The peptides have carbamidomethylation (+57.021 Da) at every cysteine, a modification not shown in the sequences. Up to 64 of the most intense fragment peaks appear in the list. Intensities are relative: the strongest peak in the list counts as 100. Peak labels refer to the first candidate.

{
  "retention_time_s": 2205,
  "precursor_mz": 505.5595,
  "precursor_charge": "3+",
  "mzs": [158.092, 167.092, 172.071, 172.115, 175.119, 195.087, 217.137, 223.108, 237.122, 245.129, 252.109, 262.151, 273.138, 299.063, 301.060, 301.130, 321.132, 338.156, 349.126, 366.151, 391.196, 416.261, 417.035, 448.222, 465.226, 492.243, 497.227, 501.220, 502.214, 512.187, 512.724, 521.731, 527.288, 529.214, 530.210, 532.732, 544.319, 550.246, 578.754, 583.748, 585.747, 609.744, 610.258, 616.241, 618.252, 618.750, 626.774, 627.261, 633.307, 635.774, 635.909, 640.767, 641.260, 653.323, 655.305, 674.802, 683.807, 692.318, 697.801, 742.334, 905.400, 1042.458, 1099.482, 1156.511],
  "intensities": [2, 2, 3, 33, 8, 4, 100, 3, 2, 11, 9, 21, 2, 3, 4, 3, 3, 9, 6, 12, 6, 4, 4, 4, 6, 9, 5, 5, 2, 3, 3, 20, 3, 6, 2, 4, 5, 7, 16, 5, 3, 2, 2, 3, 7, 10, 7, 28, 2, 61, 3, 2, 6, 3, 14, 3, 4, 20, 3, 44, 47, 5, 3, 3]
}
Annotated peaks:
175.119 → y1 +R
262.151 → y2 +S
391.196 → y3 +E
492.243 → y4 +T
655.305 → y5 +Y
742.334 → y6 +S
905.400 → y7 +Y
1042.458 → y8 +H
521.731 → y8(2+)
1099.482 → y9 +G
550.246 → y9(2+)
1156.511 → y10 +G
578.754 → y10(2+)
635.774 → y11(2+) +N
692.318 → y12(2+) +I
245.129 → b2 +MI
627.261 → b11(2+)
158.092 → y1-NH3
512.724 → y8-H2O(2+)
626.774 → y11-H2O(2+)
683.807 → y12-NH3(2+)
618.252 → b11-H2O(2+)
618.750 → b11-NH3(2+)
217.137 → a2
167.092 → int. GH-CO
172.071 → int. NG
195.087 → int. GH
252.109 → int. GGH
301.130 → int. HY
366.151 → int. NGGH
Best candidate: MINGGHYSYTESR
Match confidence: 0.99
Share of listed intensity explained: 76%; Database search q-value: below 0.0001; From protein: protein deglycase (Park7, G3IEU2); Protein positions: 133-145

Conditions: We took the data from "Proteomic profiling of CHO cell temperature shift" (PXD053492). The sample analysed here came from Cricetulus griseus. Protease: trypsin. Fragmentation by HCD; spectra measured on Orbitrap Eclipse.